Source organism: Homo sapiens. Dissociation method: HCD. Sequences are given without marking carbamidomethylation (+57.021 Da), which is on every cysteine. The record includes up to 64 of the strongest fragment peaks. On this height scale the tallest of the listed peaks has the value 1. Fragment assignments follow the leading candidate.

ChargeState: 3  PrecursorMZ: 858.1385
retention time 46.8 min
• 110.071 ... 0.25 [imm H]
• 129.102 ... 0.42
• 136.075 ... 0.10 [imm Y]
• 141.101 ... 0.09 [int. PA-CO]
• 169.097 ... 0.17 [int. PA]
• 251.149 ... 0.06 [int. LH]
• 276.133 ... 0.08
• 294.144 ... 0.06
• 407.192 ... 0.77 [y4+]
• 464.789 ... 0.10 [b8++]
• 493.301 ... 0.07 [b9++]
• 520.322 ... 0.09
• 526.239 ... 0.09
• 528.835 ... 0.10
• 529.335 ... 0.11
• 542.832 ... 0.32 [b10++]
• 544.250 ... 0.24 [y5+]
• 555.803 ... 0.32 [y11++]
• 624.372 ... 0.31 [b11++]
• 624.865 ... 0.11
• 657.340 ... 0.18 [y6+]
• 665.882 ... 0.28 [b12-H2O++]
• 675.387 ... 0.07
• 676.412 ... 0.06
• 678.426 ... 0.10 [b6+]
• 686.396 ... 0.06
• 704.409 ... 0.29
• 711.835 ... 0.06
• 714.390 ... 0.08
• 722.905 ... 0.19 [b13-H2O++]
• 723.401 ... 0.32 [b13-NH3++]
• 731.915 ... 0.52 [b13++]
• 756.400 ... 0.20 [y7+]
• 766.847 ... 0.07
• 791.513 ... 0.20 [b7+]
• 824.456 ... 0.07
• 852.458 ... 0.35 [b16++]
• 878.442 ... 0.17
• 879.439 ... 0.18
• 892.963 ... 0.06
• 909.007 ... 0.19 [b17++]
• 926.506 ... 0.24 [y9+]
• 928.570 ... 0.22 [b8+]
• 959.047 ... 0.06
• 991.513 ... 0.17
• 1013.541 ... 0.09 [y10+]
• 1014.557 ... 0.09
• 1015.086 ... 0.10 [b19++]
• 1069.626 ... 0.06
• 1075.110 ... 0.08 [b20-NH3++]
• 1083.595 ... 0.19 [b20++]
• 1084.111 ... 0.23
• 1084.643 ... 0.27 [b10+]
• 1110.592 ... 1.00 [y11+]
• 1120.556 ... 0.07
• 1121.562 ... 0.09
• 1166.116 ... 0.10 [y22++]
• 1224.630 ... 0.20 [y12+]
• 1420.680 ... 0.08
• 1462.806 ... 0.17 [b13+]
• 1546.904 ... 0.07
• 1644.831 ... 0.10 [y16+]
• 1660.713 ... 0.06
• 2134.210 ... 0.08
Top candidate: KLSVLHIHGVYTNPSGIVLHPAGY
Confidence in the match: very high, 99%
Formula: C120H186N32O31 | Precursor mass error: -1.0 ppm | Protein match: Protein FAM118B (FAM118B, Q9BPY3) | Residues: 199-222 | Neutral mass: 2571.394 Da